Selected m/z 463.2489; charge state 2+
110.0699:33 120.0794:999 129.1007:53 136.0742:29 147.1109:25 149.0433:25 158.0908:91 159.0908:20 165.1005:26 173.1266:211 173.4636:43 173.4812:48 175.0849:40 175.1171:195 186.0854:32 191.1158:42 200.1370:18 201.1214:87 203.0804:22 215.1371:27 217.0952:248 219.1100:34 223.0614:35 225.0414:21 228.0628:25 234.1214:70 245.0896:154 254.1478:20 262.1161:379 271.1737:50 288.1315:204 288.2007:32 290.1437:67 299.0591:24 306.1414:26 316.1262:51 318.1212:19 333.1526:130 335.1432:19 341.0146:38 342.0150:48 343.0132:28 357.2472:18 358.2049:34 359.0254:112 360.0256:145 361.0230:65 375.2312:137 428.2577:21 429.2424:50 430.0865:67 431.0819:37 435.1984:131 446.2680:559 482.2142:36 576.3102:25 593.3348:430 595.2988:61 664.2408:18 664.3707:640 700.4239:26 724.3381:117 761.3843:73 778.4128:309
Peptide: FNAFASLR (0.99)
Formula: C43H64N12O11
Share of listed intensity explained: 73%
Bond coverage: 7 of 7
Source protein: 60S ribosomal protein L13 (H4Q32_000964, A0ABQ8MH64)
Precursor neutral mass: 924.483 Da
Residues the ladder does not order: none
Peak annotations: y1 = 175.12; y2 = 288.20; y3 = 375.23; y4 = 446.27; y5 = 593.33; y6 = 664.37; y7 = 778.41; b2 = 262.12; b3 = 333.15; y1-17 = 158.09; y2-17 = 271.17; y3-17 = 358.20; y4-18 = 428.26; y4-17 = 429.24; y5-17 = 576.31; y7-17 = 761.38; b2-17 = 245.09; b3-17 = 316.13; a2 = 234.12; internal SL-28 = 173.13; internal NA = 186.09; internal AF-28 = 191.12; internal SL = 201.12; internal AF = 219.11; internal FAS-18 = 288.13; internal FAS = 306.14; F immonium = 120.08

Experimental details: Derived from Labeo rohita. Sample details: material: intestine tissue; treatment: vehicle (PBS injection); time: 48 hours post infection. Cleavage enzyme: trypsin. Fragmentation was carried out by HCD, with Orbitrap Fusion as the instrument.